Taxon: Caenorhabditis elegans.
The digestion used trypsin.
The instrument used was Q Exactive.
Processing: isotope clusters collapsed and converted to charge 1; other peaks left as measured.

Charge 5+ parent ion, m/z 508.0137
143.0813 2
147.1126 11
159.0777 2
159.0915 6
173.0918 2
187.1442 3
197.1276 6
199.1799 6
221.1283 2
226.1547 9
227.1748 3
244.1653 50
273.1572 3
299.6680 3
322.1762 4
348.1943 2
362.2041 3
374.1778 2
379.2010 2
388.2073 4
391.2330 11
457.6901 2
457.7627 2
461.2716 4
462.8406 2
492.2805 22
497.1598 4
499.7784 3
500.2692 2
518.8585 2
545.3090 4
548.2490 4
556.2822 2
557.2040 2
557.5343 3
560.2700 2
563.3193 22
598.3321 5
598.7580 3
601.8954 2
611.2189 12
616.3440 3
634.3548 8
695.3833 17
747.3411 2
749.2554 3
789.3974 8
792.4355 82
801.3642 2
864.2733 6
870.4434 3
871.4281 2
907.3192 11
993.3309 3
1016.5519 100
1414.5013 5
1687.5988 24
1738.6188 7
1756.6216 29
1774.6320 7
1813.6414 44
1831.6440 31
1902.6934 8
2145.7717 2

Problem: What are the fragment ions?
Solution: 147.11 y1, 244.17 y2, 391.23 y3, 492.28 y4, 563.32 y5, 634.35 y6, 497.16 b4, 864.27 b7, 1414.50 b11, 1687.60 b14, 1774.63 b15, 1831.64 b16, 611.22 b16^3+, 1902.69 b17, 226.15 y2-H2O, 545.31 y5-H2O, 273.16 y5-H2O^2+, 616.34 y6-H2O, 1756.62 b15-H2O, 1813.64 b16-H2O, 907.32 b16-H2O^2+, 143.08 AA internal, 159.08 TG internal, 173.09 AT internal

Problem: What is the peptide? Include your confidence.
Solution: (+42.01)-SDDHHDDEHFHTGDSGAAATFPK
Reliability: 99%
Other possibilities: -

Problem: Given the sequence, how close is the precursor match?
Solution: The m/z calculates to 508.0137, so the error is -0.1 ppm.

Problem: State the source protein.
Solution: Eukaryotic translation initiation factor 5A-2 (iff-2, Q20751), residues 2 to 24.

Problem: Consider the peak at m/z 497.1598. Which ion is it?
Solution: That peak, m/z 497.1598, is b4: the first 4 residues (SDDH), charge 1+.